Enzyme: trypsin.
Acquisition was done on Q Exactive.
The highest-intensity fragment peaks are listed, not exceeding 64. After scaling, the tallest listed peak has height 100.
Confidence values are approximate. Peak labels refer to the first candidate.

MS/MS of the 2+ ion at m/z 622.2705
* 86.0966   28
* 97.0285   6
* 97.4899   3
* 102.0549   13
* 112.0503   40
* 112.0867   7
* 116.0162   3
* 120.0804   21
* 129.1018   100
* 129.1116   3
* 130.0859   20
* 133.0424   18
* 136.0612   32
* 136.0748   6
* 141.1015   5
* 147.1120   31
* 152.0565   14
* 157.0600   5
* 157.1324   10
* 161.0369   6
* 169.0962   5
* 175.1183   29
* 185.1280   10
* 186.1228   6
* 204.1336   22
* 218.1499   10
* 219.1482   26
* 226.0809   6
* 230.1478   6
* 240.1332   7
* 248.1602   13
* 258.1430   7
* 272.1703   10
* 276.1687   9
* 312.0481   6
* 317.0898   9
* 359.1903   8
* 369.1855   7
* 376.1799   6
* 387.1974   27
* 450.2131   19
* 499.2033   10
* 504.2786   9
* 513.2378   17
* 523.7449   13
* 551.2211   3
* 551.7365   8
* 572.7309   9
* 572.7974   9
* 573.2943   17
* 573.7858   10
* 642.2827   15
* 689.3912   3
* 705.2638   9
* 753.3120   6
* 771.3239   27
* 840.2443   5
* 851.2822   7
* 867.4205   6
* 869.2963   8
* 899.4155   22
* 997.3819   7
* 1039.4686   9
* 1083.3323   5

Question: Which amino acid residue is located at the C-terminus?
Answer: Arginine, written R.

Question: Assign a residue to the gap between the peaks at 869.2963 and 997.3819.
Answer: Gap: 128.0856 | Match: lysine (K) | Residue mass: 128.0950

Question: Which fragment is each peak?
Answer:
mz,ion
175.1183,y1
387.1974,y3
869.2963,y7
997.3819,y8
499.2033,y8++
572.7309,y9++
504.2786,b4
369.1855,y3-H2O
513.2378,y5-H3PO4
642.2827,y6-H3PO4
771.3239,y7-H3PO4
851.2822,y7-H2O
899.4155,y8-H3PO4
450.2131,y8-H3PO4++
523.7449,y9-H3PO4++
219.1482,a2
102.0549,imm. E
112.0867,imm. R-NH3
120.0804,imm. F
129.1116,imm. R

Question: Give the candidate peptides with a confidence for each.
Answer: VFKEEGS[Phospho]PDR
Certainty: 0.99

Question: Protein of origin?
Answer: Golgin A3 (Golga3, D3ZLD5, Rattus norvegicus), residues 54 to 63.

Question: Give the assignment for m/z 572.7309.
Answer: Identity of m/z 572.7309: y9++ - the last 9 residues (FKEEGSPDR), charge 2+.

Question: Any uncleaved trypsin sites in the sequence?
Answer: Missed after K3; count 1.